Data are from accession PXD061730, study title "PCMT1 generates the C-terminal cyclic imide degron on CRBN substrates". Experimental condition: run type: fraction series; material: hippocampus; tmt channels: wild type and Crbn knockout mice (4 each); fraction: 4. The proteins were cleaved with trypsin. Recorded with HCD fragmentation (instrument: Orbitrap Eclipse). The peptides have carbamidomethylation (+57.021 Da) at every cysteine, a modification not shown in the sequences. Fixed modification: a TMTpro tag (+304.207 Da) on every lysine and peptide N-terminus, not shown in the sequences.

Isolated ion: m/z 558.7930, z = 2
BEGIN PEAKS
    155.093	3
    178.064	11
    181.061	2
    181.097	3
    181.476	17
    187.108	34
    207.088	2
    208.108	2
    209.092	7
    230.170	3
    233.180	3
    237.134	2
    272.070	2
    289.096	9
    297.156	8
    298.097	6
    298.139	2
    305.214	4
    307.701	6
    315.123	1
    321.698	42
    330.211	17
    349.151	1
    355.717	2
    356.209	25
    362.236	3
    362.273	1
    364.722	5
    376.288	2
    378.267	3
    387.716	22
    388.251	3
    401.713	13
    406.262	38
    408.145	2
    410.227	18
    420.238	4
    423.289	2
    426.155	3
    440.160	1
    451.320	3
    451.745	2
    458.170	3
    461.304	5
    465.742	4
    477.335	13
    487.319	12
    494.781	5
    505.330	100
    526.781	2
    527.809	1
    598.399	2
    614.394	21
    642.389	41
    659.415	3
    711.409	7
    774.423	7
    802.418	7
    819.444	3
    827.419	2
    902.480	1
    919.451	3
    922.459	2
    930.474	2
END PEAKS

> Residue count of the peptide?
Number of residues: 7.

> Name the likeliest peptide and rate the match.
TVHCQPA, highly likely, 90%

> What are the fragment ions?
y2	187.108
b1	406.262
b2	505.330
b3	642.389
b4	802.418
b4^2	401.713
b5	930.474
b5^2	465.742
y3-H2O	297.156
y3-NH3	298.139
y4-NH3	458.170
b2-H2O	487.319
a1	378.267
a2	477.335
a3	614.394
a4	774.423
a5	902.480
int. VH	237.134
int. CQ	289.096
int. HC	298.097
int. HCQ	426.155
tag ion	305.214

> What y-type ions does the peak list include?
y2.

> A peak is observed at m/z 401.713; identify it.
m/z 401.713 is b4^2: the first 4 residues (TVHC), charge 2+.

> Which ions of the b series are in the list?
b1, b2, b3, b4 and b5.

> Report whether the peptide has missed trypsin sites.
There are none.